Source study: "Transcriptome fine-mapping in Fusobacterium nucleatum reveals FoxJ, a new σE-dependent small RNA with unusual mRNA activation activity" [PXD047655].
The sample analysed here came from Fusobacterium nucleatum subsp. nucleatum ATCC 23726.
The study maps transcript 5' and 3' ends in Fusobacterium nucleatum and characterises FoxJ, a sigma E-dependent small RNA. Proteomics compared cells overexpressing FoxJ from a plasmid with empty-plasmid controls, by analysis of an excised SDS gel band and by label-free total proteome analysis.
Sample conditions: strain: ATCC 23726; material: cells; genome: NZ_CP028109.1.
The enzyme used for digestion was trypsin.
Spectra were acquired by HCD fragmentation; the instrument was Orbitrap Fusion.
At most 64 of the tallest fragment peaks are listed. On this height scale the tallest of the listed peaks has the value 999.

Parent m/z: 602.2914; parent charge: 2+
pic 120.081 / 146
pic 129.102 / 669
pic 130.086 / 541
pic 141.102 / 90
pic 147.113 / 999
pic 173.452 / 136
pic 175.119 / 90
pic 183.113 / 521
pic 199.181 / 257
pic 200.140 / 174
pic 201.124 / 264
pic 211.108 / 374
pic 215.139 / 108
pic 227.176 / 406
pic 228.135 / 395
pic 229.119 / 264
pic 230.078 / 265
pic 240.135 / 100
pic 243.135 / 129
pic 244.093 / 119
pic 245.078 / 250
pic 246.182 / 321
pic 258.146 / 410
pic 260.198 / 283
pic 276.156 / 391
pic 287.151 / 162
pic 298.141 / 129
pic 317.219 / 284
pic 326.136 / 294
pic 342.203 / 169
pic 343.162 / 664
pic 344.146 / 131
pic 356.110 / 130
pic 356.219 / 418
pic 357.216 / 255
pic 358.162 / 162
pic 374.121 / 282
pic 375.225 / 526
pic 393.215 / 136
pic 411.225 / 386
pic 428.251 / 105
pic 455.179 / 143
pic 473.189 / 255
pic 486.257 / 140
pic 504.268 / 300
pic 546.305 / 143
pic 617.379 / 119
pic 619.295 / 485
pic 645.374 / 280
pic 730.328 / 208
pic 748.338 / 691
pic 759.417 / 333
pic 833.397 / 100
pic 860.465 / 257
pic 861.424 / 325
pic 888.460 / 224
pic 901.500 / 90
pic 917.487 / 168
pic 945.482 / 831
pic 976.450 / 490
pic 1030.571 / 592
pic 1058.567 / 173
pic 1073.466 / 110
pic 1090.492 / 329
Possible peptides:
- LNDLEDEVEK | very high
Calculated monoisotopic mass: 1202.5667 Da | Error: +1.3 ppm | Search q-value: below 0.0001 | Protein: Ribonuclease Y (rny, Q8RHT2) | Protein positions: 21-30 | Taxon: Fusobacterium nucleatum | Observed mass: 1202.568 Da | Order taken from the database: none
Assignments: 147.113: y1+ +K, 276.156: y2+ +E, 375.225: y3+ +V, 504.268: y4+ +E, 619.295: y5+ +D, 748.338: y6+ +E, 861.424: y7+ +L, 976.450: y8+ +D, 1090.492: y9+ +N, 228.135: b2+ +LN, 343.162: b3+ +D, 129.102: y1-H2O+, 130.086: y1-NH3+, 258.146: y2-H2O+, 357.216: y3-H2O+, 486.257: y4-H2O+, 730.328: y6-H2O+, 1073.466: y9-NH3+, 211.108: b2-NH3+, 326.136: b3-NH3+, 200.140: a2+, 201.124: int DL-CO, 215.139: int LE-CO, 229.119: int DL, 230.078: int ND, 243.135: int LE, 245.078: int ED, 344.146: int DEV, 356.110: int EDE-H2O, 358.162: int DLE, 374.121: int EDE, 473.189: int DLED
Another precursor seems to contribute: FRELVNEGLK/2 at m/z 602.84, with 260.198: y2+, 317.219: y3+, 546.305: b4+, 645.374: b5+, 759.417: b6+, 888.460: b7+, 901.500: y8+, 945.482: b8+, 1058.567: b9+